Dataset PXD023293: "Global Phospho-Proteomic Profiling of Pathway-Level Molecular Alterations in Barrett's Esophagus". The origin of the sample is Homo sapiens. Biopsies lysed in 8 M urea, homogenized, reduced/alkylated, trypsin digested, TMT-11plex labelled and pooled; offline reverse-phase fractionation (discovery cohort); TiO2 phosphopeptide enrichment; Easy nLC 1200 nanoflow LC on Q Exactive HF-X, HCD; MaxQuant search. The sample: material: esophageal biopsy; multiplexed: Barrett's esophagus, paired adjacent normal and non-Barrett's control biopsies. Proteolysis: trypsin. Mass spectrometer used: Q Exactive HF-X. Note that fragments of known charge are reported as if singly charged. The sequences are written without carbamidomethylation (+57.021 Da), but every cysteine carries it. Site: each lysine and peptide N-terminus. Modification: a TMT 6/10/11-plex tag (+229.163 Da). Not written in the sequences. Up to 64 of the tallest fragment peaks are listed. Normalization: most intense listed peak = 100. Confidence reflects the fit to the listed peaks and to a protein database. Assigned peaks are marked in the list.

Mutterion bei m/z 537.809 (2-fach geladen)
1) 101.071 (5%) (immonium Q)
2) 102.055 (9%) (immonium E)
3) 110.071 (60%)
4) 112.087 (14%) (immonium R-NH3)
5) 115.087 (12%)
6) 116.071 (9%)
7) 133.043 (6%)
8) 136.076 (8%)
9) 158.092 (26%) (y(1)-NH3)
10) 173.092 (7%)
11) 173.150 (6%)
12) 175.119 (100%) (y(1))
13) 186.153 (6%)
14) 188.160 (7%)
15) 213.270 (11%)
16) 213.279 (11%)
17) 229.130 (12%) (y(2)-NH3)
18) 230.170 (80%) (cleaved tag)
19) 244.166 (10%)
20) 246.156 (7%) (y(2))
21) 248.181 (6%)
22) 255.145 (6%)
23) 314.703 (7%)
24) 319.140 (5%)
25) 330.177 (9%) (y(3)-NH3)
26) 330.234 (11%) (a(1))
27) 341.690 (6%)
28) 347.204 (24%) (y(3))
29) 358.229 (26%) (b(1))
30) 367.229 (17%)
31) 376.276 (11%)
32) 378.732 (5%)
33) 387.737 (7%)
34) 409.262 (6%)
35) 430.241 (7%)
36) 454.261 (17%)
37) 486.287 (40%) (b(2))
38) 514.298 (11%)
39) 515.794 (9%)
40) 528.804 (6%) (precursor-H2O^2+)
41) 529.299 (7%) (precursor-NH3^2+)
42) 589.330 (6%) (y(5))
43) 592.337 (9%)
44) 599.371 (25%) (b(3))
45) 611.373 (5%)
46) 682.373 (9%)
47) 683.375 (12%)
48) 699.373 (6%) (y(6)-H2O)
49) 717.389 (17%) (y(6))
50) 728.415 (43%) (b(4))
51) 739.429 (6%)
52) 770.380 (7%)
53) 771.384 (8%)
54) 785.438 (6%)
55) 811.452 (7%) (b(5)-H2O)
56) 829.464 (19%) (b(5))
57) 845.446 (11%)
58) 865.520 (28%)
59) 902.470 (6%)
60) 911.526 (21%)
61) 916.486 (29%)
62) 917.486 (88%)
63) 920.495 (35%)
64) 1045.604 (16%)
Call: QQLETAR
Est. probability: 0.98
Molecular formula: C42[13C]4H80N13[15N]O15 | Monoisotopic mass: 1073.6032 Da | Share of listed intensity explained: 47% | Backbone bonds with an ion: 6 of 6 | Source protein: E3 ubiquitin-protein ligase KCMF1 (KCMF1, Q9P0J7) | Protein positions: 246-252 | Protein's organism: Homo sapiens | Order not shown by the fragments: none